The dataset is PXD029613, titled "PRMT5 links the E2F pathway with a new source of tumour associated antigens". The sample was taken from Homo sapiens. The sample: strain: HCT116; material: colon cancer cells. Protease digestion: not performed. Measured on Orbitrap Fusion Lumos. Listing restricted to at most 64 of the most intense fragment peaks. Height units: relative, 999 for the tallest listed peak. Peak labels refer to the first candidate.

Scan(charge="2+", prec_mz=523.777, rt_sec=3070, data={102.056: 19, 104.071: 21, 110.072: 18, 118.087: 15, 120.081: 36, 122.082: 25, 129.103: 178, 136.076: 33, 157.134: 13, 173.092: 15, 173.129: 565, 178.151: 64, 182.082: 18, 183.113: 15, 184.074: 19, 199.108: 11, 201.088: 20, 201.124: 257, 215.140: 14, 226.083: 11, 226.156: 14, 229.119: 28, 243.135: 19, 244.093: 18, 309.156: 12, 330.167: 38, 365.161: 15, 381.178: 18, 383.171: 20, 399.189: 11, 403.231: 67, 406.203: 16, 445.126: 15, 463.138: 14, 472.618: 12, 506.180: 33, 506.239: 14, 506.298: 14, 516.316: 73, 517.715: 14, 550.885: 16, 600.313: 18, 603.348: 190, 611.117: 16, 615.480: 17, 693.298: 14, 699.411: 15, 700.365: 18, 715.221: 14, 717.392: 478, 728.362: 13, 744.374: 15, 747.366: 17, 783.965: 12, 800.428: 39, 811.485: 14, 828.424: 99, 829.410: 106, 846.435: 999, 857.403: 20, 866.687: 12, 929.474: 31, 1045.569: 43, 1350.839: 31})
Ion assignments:
ion	m/z
y1 +V	118.087
y3 +RE	403.231
y4 +L	516.316
y5 +S	603.348
y6 +N	717.392
y7 +E	846.435
b2 +SL	201.124
b3 +E	330.167
b7	800.428
b8 +E	929.474
y2-H2O	229.119
y6-NH3	700.365
y7-H2O	828.424
y7-NH3	829.410
b2-H2O	183.113
a2	173.129
internal-LE-CO	215.140
internal-EN-H2O	226.083
internal-LE	243.135
internal-EN	244.093
imm E	102.056
Peptide candidates: {"SLENSLREV": "99%"}
Modifications: none
Elemental formula: C43H75N13O17
Calculated mass: 1045.5404 Da
Share of listed intensity explained: 76%
Bonds covered: 7 of 8
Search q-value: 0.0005
Source protein: Keratin, type I cytoskeletal 18 (KRT18, P05783)
Residues: 319-327
Organism: Homo sapiens
Residues whose order the peaks leave open: S1-L2